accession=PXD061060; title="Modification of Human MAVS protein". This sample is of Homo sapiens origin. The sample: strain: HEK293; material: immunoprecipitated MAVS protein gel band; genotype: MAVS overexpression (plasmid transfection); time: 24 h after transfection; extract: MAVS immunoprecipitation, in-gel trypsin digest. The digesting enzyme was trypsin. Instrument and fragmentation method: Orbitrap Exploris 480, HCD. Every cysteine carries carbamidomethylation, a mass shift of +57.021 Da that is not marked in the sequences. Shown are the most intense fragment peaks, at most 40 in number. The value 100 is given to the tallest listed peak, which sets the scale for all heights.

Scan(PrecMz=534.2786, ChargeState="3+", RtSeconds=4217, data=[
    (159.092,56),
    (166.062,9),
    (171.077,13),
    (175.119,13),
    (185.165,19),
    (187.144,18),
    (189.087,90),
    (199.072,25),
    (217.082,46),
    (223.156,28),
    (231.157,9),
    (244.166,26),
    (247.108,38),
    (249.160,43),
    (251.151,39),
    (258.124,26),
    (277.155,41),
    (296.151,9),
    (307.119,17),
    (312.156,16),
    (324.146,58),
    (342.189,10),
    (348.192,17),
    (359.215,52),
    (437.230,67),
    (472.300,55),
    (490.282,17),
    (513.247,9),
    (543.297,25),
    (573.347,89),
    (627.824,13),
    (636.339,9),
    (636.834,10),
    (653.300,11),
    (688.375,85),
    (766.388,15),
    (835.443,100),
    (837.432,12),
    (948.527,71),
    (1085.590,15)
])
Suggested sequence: no peptide assigned